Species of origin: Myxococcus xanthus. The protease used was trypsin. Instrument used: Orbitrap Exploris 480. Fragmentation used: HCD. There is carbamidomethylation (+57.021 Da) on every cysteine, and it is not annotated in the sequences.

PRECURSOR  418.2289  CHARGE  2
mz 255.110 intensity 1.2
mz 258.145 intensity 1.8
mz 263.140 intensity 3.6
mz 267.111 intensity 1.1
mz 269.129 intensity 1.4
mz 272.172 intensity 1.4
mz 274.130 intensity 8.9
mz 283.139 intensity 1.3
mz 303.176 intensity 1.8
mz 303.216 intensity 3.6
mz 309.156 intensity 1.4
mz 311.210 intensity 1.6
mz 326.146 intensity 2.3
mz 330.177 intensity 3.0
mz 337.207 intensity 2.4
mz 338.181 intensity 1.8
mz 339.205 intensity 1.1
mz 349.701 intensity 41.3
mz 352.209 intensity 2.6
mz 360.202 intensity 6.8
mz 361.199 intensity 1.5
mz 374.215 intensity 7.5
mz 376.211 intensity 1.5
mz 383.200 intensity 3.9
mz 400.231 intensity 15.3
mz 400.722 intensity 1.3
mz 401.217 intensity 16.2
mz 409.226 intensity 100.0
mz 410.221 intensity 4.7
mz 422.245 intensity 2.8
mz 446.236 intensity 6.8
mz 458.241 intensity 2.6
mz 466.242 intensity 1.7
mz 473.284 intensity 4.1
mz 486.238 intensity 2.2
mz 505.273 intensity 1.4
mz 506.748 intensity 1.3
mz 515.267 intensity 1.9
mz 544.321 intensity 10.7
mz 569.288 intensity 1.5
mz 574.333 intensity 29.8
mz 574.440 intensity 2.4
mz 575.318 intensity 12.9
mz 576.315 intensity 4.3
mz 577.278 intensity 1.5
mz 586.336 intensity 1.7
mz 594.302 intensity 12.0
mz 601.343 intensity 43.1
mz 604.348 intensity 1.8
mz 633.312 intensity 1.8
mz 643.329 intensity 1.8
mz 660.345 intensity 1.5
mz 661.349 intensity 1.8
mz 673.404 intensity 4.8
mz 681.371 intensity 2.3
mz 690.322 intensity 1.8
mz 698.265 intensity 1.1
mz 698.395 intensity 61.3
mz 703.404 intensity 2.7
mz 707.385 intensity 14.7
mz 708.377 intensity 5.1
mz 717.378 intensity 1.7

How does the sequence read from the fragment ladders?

The precursor's neutral mass is 834.443 Da, given m/z 418.2289 and charge 2+.

Take water plus a proton (19.018) as the start and read the y series from the C-terminus:
y2 303.176: +284.158 = possibly Q + R (order not shown)
y3 360.202: +57.026 = G
y4 473.284: +113.082 = L/I
y5 544.321: +71.037 = A
y6 601.343: +57.022 = G
y7 698.395: +97.052 = P
Final y -> MH+: 137.06 = H

What the steps support is HPGALG[284.158 Da]; they leave the rest open. L = Leu or Ile.

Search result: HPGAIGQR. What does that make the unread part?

- QR: calculated 284.160, observed 284.158
Its calculated mass is 834.446 Da, and the precursor gives 834.443.

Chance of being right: 99%
Peak identities:
303.18: y2
360.20: y3
473.28: y4
544.32: y5
601.34: y6
698.40: y7
349.70: y7++
661.35: b7
681.37: y7-NH3
274.13: b3-H2O
643.33: b7-H2O
409.23: precursor-H2O++
339.21: int PGAI